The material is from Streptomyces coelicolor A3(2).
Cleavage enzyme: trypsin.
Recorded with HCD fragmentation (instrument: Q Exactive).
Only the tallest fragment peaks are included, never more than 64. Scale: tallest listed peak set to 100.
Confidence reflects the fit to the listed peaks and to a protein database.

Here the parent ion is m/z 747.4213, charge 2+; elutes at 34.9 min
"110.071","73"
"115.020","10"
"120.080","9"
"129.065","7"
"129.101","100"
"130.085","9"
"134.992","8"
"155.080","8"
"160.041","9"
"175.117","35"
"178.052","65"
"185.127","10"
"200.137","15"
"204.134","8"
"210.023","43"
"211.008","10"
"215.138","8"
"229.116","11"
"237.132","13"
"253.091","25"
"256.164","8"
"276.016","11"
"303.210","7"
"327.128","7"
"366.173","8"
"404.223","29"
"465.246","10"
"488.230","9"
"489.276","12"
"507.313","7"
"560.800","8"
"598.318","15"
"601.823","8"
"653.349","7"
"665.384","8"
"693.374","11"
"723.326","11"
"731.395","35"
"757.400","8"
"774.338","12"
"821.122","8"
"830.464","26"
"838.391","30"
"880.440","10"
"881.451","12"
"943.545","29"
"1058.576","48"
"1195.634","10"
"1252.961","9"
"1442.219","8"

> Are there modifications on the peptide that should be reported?
No modifications to list.

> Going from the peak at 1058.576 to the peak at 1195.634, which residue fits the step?
Taking the difference yields 137.058, in agreement with histidine (H), residue mass 137.059.

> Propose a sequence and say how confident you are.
{"AKVHDLVIVDTAGR": 0.98}

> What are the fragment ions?
ion	m/z
imm H	110.07
y1	175.12
b2	200.14
int. HDL	366.17
y4	404.22
y11(2+)	598.32
y7	731.40
y8	830.46
y9	943.55
y10	1058.58
y11	1195.63

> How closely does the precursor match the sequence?
The computed m/z is 747.4254; the error is therefore -5.4 ppm.

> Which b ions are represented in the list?
b2.

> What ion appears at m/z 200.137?
What appears at m/z 200.137 is b2, namely the first 2 residues (AK), charge 1+.